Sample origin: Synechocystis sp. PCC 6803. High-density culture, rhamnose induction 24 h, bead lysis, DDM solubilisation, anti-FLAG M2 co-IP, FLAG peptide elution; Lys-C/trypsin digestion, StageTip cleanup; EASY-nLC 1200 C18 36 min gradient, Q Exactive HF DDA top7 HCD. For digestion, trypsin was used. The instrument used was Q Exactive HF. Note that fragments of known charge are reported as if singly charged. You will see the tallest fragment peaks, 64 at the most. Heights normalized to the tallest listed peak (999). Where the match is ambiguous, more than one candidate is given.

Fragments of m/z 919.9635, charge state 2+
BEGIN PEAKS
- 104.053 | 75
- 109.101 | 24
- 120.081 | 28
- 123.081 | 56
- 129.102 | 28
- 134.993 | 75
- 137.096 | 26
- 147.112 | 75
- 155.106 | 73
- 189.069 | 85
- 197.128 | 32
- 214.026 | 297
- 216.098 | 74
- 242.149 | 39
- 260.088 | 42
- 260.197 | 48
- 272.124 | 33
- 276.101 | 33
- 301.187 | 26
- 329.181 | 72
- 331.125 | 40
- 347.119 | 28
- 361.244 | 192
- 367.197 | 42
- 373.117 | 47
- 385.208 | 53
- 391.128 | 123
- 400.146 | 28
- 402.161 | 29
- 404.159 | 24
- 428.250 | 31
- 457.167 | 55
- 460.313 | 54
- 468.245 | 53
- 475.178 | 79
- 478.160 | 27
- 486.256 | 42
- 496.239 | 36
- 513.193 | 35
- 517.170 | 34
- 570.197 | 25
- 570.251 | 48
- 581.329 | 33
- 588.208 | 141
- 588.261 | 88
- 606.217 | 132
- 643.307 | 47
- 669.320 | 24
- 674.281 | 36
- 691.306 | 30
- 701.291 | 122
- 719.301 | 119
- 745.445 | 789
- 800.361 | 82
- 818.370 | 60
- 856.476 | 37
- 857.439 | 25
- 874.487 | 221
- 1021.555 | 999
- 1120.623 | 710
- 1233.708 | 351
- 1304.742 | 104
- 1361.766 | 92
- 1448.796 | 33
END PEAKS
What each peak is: 147.112 is y1 | 260.197 is y2 | 361.244 is y3 | 460.313 is y4 | 745.445 is y7 | 874.487 is y8 | 1021.555 is y9 | 1120.623 is y10 | 1233.708 is y11 | 1304.742 is y12 | 1361.766 is y13 | 1448.796 is y14 | 189.069 is b2 | 276.101 is b3 | 391.128 is b4 | 478.160 is b5 | 606.217 is b7 | 719.301 is b8 | 818.370 is b9 | 129.102 is y1-18 | 856.476 is y8-18 | 373.117 is b4-18 | 517.170 is b6-18 | 588.208 is b7-18 | 701.291 is b8-18 | 800.361 is b9-18 | 691.306 is a8 | 216.098 is internal SGA | 242.149 is internal GAL | 260.088 is internal GSD | 329.181 is internal SGAL | 331.125 is internal DSGA | 347.119 is internal GSDS | 385.208 is internal PSTV | 486.256 is internal PSTVT | 104.053 is imm M | 120.081 is imm F
Candidates:
- MGSDSGALVFEPSTVTIK 0.99
Formula: C80H131N19O28S | Calculated monoisotopic mass: 1837.9132 Da | Precursor mass error: -0.4 ppm | Matched intensity: 79% | Neutral mass: 1837.912 Da | Order taken from the database: M1-G2, P12-T14